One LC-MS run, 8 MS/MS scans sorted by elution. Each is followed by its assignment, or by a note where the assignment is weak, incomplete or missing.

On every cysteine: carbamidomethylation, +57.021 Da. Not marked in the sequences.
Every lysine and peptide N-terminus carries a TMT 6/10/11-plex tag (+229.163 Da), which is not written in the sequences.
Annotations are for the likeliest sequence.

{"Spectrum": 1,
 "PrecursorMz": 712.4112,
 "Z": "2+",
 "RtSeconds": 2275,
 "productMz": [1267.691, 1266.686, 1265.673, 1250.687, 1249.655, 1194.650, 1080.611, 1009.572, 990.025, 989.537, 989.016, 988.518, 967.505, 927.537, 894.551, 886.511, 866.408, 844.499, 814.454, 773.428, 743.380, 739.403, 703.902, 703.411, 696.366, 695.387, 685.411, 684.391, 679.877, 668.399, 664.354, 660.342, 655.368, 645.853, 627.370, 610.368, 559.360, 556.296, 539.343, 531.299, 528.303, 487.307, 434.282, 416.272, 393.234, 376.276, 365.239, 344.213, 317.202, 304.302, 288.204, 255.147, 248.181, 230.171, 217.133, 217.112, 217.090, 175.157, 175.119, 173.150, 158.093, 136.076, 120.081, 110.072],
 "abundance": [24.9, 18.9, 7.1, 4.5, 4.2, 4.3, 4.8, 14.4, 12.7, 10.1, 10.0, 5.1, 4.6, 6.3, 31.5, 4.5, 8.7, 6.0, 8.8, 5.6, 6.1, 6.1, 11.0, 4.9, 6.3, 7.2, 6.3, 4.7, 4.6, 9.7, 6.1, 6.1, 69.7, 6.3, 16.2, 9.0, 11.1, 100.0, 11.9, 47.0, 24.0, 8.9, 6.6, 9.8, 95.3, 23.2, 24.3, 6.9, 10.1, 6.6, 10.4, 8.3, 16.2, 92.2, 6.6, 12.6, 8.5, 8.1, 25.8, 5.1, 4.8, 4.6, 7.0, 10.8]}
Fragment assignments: y1 = 175.119 | y5 = 610.368 | y6 = 739.403 | y9 = 1080.611 | b1 = 344.213 | b4 = 685.411 | b5 = 814.454 | b6 = 927.537 | y1-NH3 = 158.093 | y2-NH3 = 255.147 | b3-NH3 = 539.343 | p-H2O^2 = 703.411 | p-NH3^2 = 703.902 | intact tag = 230.171
Candidate: NLVEELPQPR (prob. 90%)

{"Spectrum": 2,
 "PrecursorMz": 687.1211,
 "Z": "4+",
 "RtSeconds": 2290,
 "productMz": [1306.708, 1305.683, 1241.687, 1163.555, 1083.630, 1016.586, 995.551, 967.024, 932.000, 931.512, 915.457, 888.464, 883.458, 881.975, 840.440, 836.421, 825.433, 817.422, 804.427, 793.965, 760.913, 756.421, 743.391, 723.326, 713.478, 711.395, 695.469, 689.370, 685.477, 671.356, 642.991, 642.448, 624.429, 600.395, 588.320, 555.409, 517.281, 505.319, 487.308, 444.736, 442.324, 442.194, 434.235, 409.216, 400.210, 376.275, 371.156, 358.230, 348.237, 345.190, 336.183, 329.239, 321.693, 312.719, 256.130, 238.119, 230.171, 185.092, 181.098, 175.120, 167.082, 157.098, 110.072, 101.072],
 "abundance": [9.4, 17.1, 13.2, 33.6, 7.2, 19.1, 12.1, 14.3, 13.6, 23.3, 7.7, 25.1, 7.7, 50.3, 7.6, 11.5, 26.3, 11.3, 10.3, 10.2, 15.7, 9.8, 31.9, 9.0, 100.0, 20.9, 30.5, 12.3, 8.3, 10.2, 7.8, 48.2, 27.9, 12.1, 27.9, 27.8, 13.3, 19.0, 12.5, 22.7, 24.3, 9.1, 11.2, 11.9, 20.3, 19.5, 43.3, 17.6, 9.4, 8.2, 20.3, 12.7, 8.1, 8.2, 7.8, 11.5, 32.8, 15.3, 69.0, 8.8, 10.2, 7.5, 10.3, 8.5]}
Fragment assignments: y1 = 376.275 | y2 = 505.319 | y3^2 = 321.693 | y4 = 756.421 | y9 = 1305.683 | b1 = 329.239 | b2 = 442.324 | b3 = 555.409 | b4 = 642.448 | b5 = 713.478 | y2-H2O = 487.308 | y7-CH4SO = 995.551 | y9-CH4SO = 1241.687 | b4-H2O = 624.429 | b5-H2O = 695.469 | int SAP-H2O = 238.119 | int SAP = 256.130 | imm(H) = 110.072 | intact tag = 230.171
Candidate: VIISAPSTDVPMFVM[Oxidation]GVNHEK (prob. 80%); or VIISAPSTDVPM[Oxidation]FVMGVNHEK (prob. 5%)
Too few site-determining ions to place the modification firmly.

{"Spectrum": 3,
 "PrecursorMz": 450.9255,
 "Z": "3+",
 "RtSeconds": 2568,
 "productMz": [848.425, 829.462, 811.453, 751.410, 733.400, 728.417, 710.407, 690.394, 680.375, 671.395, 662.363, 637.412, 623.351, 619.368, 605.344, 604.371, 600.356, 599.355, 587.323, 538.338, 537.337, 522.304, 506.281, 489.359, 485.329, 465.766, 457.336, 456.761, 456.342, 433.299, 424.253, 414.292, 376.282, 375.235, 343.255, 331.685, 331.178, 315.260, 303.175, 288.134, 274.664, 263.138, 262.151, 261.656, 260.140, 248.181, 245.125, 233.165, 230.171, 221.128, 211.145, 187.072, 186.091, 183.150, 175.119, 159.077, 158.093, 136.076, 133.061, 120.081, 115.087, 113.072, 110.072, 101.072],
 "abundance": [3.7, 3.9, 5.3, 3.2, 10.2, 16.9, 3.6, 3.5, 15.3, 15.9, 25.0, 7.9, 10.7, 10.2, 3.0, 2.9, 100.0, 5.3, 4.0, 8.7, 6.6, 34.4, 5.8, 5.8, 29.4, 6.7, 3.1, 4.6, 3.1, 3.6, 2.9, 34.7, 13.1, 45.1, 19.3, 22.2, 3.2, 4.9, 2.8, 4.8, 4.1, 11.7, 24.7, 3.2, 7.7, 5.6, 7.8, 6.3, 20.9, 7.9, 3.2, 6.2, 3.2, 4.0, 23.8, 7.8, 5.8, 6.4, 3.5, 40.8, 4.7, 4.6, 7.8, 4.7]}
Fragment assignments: y1 = 175.119 | y2 = 262.151 | y3 = 375.235 | y4 = 522.304 | y4^2 = 261.656 | y5 = 623.351 | y6 = 680.375 | y7 = 751.410 | b1 = 343.255 | b2 = 414.292 | b3 = 485.329 | b4 = 600.356 | b5 = 671.395 | b6 = 728.417 | b7 = 829.462 | y1-NH3 = 158.093 | y2-NH3 = 245.125 | y5-H2O = 605.344 | y5-H2O^2 = 303.175 | y6-H2O = 662.363 | y6-H2O^2 = 331.685 | y7-H2O = 733.400 | y8-H2O = 848.425 | b6-H2O = 710.407 | b7-H2O = 811.453 | a1 = 315.260 | a3 = 457.336 | int GT = 159.077 | int AD = 187.072 | imm(F) = 120.081 | intact tag = 230.171
Candidate: LAADAGTFLSR (prob. 99%)

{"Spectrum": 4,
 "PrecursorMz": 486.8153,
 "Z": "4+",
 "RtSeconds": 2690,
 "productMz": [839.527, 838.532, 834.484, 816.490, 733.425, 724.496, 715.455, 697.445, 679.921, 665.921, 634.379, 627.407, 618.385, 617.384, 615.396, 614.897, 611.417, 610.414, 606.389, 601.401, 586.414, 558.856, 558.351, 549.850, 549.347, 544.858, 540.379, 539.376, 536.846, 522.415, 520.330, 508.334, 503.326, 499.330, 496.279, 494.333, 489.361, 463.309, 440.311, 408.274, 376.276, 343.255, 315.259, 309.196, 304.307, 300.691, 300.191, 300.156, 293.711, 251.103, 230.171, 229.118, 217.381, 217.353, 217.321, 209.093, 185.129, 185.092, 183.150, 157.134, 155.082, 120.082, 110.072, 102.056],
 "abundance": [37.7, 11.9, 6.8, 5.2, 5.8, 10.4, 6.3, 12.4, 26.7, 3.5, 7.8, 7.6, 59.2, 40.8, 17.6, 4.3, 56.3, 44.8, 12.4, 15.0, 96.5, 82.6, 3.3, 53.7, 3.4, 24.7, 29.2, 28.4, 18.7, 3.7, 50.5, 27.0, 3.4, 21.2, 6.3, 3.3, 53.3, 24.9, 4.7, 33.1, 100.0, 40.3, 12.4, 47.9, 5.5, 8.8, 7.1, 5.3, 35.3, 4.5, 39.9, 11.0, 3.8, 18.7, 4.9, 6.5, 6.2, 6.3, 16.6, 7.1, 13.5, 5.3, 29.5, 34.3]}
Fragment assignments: y1 = 376.276 | y2 = 489.361 | y3 = 586.414 | y3^2 = 293.711 | y4 = 715.455 | b1 = 343.255 | b3^2 = 408.274 | b5^2 = 508.334 | b6^2 = 558.856 | b7^2 = 615.396 | b8^2 = 679.921 | y4-H2O = 697.445 | b5-H2O^2 = 499.330 | b6-H2O^2 = 549.850 | b7-H2O^2 = 606.389 | a1 = 315.259 | int DI = 229.118 | imm(E) = 102.056 | intact tag = 230.171
Candidate: LKDISTLEPLK (prob. 90%); or IKDLSTIEPLK (prob. 10%)
These differ only by I and L, which have the same mass.
Probable second peptide in the scan: LPVALDPGSK/3 at m/z 485.64, with b2 = 440.311 | y2 = 463.309 | y3 = 520.330 | b3 = 539.376 | b4 = 610.414 | y4 = 617.384

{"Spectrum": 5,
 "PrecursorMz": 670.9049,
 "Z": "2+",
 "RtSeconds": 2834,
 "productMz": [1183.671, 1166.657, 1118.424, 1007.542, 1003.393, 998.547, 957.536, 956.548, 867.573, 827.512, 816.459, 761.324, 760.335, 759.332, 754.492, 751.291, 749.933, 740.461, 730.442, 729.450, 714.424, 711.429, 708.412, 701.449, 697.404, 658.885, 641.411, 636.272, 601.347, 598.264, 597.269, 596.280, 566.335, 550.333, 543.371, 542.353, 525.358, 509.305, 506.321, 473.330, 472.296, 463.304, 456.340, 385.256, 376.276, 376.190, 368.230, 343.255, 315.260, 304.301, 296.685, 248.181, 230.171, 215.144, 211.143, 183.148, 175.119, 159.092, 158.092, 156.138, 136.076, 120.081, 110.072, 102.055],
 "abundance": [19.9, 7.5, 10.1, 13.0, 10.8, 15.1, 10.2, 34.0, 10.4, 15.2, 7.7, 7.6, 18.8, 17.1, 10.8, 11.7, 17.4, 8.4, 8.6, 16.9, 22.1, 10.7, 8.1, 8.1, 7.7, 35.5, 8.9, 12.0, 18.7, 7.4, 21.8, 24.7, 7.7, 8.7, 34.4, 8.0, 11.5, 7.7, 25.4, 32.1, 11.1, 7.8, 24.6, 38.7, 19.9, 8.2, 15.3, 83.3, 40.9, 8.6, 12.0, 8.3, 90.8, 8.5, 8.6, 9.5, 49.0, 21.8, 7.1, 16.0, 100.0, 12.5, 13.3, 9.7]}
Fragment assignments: y1 = 175.119 | y3 = 385.256 | y6 = 740.461 | y8 = 998.547 | b1 = 343.255 | b2 = 472.296 | b3 = 601.347 | b4 = 714.424 | b5 = 827.512 | b6 = 956.548 | y1-NH3 = 158.092 | y3-NH3 = 368.230 | a1 = 315.260 | imm(E) = 102.055 | intact tag = 230.171
Candidate: IEEIIEPLR (prob. 99%)

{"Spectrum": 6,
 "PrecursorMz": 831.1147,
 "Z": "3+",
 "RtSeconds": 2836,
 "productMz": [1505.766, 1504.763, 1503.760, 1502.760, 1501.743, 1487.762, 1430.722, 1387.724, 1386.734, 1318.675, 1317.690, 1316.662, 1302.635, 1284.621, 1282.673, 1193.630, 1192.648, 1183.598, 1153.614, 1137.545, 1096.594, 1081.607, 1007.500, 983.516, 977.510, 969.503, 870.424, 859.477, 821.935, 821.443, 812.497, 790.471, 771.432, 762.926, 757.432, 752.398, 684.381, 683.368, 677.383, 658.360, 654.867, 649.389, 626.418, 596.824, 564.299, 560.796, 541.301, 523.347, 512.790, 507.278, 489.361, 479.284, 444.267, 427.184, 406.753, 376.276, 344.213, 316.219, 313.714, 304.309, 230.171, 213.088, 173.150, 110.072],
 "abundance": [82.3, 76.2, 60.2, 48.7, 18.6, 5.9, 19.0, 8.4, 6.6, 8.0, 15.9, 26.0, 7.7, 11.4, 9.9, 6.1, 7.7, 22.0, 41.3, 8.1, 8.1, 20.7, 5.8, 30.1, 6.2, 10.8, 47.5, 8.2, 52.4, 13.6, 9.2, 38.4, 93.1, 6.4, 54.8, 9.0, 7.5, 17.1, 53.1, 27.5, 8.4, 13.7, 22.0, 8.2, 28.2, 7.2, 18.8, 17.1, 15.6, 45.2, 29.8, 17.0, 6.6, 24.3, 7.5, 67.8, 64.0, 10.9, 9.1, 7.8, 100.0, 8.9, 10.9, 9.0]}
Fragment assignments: y1 = 376.276 | y2 = 489.361 | y3 = 626.418 | y3^2 = 313.714 | y4 = 812.497 | y4^2 = 406.753 | y6^2 = 512.790 | y7 = 1081.607 | y7^2 = 541.301 | y9^2 = 654.867 | b2 = 444.267 | b4 = 658.360 | b5 = 757.432 | b7 = 969.503 | b9 = 1183.598 | b10 = 1282.673 | y8-NH3 = 1192.648 | y8-NH3^2 = 596.824 | int DVPD = 427.184 | imm(H) = 110.072 | intact tag = 230.171
Candidate: VDVDVPDVDVQGPDWHLK (prob. 99%)

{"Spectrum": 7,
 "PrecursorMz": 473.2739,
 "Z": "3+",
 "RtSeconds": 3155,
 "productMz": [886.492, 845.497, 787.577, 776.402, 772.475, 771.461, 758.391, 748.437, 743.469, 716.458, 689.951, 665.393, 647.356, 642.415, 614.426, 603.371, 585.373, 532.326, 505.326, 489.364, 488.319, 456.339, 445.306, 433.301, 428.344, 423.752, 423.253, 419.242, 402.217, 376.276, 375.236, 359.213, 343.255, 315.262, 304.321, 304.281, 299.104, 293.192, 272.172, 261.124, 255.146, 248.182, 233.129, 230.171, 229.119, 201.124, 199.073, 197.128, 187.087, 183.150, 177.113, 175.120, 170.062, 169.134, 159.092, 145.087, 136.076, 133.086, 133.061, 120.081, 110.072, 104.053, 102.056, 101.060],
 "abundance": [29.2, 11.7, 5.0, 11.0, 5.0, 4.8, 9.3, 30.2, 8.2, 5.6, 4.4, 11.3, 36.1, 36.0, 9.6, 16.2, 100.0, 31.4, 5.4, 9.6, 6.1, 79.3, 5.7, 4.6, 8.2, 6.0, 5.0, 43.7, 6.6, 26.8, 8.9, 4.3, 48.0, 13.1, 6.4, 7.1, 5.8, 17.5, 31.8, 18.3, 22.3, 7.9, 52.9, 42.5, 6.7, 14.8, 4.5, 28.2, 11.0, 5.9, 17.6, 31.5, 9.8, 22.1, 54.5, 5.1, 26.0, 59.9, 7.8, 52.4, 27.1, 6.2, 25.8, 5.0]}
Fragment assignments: y1 = 175.120 | y2 = 272.172 | y3 = 419.242 | y4 = 532.326 | y5 = 647.356 | y6 = 776.402 | b1 = 343.255 | b2 = 456.339 | b3 = 642.415 | b4 = 771.461 | b5 = 886.492 | y2-NH3 = 255.146 | y3-NH3 = 402.217 | y6-H2O = 758.391 | a1 = 315.262 | a2 = 428.344 | a3 = 614.426 | a4 = 743.469 | int DI-CO = 201.124 | int DI = 229.119 | imm(E) = 102.056 | imm(F) = 120.081 | imm(W) = 159.092 | intact tag = 230.171
Candidate: IIWEDIFPR (prob. 99%)

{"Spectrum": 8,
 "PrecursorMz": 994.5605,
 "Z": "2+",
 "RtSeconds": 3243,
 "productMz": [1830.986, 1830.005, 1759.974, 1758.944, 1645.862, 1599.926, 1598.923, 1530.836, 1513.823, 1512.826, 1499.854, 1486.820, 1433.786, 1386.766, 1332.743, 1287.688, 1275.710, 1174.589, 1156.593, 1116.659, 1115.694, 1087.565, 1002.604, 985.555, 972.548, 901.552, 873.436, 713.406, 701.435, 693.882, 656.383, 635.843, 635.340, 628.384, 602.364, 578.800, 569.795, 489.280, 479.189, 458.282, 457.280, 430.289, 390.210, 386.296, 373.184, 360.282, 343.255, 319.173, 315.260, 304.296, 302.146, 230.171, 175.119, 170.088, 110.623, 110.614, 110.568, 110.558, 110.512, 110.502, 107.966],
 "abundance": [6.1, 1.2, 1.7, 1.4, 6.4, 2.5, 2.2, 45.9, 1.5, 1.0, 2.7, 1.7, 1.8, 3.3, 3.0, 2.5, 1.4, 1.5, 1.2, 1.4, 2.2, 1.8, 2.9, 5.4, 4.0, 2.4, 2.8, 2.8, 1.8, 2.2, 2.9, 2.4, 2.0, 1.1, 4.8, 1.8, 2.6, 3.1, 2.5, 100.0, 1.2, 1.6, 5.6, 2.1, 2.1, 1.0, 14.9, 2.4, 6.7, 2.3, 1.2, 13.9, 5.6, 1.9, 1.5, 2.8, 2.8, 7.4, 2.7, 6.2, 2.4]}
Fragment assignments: y1 = 175.119 | y3 = 319.173 | y4 = 390.210 | y5 = 489.280 | y6 = 602.364 | y7 = 701.435 | y9 = 901.552 | y10 = 1002.604 | y11 = 1115.694 | y12 = 1275.710 | y13 = 1332.743 | y14 = 1433.786 | y15 = 1530.836 | y16 = 1645.862 | b1 = 343.255 | b2 = 458.282 | b4 = 656.383 | b5 = 713.406 | b6 = 873.436 | b8 = 1087.565 | b9 = 1174.589 | b10 = 1287.688 | b11 = 1386.766 | b12 = 1499.854 | b13 = 1598.923 | y3-NH3 = 302.146 | y4-NH3 = 373.184 | y15-H2O = 1512.826 | y15-NH3 = 1513.823 | b9-H2O = 1156.593 | a1 = 315.260 | a2 = 430.289 | a4 = 628.384 | p-H2O^2 = 985.555 | intact tag = 230.171 | b13 iso1 = 1599.926
Candidate: LDPTGCLTSLVLVASGR (prob. 99%)

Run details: Origin (species): Rattus norvegicus. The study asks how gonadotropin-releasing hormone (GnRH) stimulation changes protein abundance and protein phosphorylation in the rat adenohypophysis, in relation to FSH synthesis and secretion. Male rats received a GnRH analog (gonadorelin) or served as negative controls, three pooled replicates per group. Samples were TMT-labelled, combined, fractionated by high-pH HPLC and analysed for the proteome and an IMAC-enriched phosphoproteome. Sample conditions: material: adenohypophysis; multiplexed conditions: negative control and GnRH (gonadorelin) treated. Protein cleavage by trypsin. Precursors were fragmented using HCD; instrument: Q Exactive HF.